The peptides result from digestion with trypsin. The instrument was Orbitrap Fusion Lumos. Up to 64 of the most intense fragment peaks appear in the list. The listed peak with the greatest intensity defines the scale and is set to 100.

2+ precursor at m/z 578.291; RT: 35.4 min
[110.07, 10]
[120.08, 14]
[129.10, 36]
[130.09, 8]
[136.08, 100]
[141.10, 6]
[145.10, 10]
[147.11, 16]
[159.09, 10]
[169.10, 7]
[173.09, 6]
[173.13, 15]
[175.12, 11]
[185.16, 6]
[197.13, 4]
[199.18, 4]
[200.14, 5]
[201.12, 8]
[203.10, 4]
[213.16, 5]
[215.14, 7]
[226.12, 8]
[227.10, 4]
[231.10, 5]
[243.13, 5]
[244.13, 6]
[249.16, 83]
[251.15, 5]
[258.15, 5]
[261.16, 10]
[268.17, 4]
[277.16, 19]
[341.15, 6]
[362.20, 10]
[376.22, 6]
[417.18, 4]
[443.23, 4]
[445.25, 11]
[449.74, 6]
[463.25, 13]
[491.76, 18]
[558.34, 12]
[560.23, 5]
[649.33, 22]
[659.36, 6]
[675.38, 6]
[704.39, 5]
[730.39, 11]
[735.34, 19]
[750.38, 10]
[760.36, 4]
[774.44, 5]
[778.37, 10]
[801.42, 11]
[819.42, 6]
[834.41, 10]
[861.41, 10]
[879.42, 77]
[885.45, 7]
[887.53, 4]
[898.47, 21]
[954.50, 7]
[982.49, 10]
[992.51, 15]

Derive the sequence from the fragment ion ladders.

Precursor: m/z 578.291; charge: 2+; neutral mass: 1154.567 Da.

Starting from water plus a proton (19.018), the y series reads from the C-terminus:
y1 147.11: +128.09 = K
y2 261.16: +114.05 = N
y3 362.20: +101.04 = T
y4 463.25: +101.05 = T
y5 649.33: +186.08 = W
y6 778.37: +129.04 = E
y7 879.42: +101.05 = T
y8 992.51: +113.09 = L/I
From the end of the y ladder to the whole peptide (MH+): 163.06 = Y

Match: YLTEWTTNK, calculated mass 1154.561 Da. Note that the steps do not separate L from I.

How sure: confident, 99%
Marked peaks: 129.10 is y1-H2O, 130.09 is y1-NH3, 136.08 is immonium Y, 147.11 is y1, 159.09 is immonium W, 197.13 is internal LT-H2O, 203.10 is internal TT, 215.14 is internal LT, 231.10 is internal TE, 244.13 is y2-NH3, 249.16 is a2, 261.16 is y2, 277.16 is b2, 362.20 is y3, 417.18 is internal TEW, 463.25 is y4, 649.33 is y5, 760.36 is y6-H2O, 778.37 is y6, 861.41 is y7-H2O, 879.42 is y7, 992.51 is y8